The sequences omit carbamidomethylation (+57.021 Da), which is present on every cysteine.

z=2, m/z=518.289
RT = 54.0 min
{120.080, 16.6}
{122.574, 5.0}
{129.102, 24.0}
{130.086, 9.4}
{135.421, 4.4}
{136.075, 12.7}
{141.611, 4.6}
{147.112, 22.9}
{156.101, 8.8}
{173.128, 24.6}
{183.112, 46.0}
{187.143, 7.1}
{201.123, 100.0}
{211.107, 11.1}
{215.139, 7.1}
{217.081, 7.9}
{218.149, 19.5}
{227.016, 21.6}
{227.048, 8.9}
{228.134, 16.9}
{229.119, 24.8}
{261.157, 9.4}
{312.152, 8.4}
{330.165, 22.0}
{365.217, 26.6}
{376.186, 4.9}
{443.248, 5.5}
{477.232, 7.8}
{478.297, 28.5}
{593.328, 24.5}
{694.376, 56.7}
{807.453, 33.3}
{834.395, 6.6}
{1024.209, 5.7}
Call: EVLTDIFAK (99%)
Explained intensity: 74%
Bond coverage: 7 of 8
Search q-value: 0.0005
Protein: Mediator of RNA polymerase II transcription subunit 24 (MED24, O75448)
Protein's organism: Homo sapiens
Measured neutral mass: 1034.563 Da
Order taken from the database: E1-V2
Peaks accounted for: 147.112 y1, 218.149 y2, 365.217 y3, 478.297 y4, 593.328 y5, 694.376 y6, 807.453 y7, 229.119 b2, 443.248 b4, 129.102 y1-H2O, 130.086 y1-NH3, 211.107 b2-H2O, 201.123 a2, 187.143 internal LT-CO, 215.139 internal LT, 217.081 internal TD, 261.157 internal IF, 312.152 internal LTD-H2O, 330.165 internal LTD, 376.186 internal DIF, 477.232 internal TDIF, 120.080 imm(F)

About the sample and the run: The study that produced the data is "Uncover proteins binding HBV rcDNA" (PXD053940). The sample is from Homo sapiens. Conditions of this sample: strain: HepG2-NTCP-K7; material: cell extract; time: 5 min; extract: streptavidin bead pull-down, urea elution. Digestion of the proteins employed trypsin. Instrument: Orbitrap Exploris 480, HCD.